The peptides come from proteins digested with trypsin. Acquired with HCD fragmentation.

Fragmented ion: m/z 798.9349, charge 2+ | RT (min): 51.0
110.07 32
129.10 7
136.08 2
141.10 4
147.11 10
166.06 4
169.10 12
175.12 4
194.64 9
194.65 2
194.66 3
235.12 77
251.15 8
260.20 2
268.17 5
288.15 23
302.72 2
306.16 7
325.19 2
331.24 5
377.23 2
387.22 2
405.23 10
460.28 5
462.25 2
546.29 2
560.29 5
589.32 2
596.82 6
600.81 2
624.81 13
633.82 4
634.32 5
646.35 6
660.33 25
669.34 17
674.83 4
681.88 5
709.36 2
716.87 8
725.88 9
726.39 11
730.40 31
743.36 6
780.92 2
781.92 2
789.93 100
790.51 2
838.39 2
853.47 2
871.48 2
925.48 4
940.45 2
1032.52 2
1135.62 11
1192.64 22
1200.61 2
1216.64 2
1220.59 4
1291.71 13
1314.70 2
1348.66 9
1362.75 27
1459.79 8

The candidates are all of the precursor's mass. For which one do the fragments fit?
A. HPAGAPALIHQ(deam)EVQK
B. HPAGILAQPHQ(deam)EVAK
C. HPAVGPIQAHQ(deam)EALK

Select C (HPAVGPIQAHQ(deam)EALK). Matches among the b and y ions: 10 for A, 10 for B and 24 for C.

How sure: very high
What each peak is: 110.07 is imm. H | 129.10 is y1-H2O | 141.10 is int PA-CO | 147.11 is y1 | 169.10 is int PA | 235.12 is b2 | 260.20 is y2 | 268.17 is int PAV | 288.15 is b3-H2O | 306.16 is b3 | 325.19 is int PAVG | 331.24 is y3 | 377.23 is a4 | 387.22 is b4-H2O | 405.23 is b4 | 460.28 is y4 | 462.25 is b5 | 560.29 is b11-H2O²⁺ | 589.32 is y5 | 596.82 is y11²⁺ | 624.81 is b12-H2O²⁺ | 633.82 is b12²⁺ | 634.32 is b12²⁺ iso1 | 646.35 is y12²⁺ | 660.33 is b13-H2O²⁺ | 669.34 is b13²⁺ | 681.88 is y13²⁺ | 709.36 is y6-NH3 | 716.87 is b14-H2O²⁺ | 725.88 is b14²⁺ | 726.39 is y6 | 730.40 is y14²⁺ | 789.93 is prec-H2O²⁺ | 853.47 is b9-H2O | 871.48 is b9 | 925.48 is y8 | 1135.62 is y10 | 1192.64 is y11 | 1291.71 is y12 | 1362.75 is y13 | 1459.79 is y14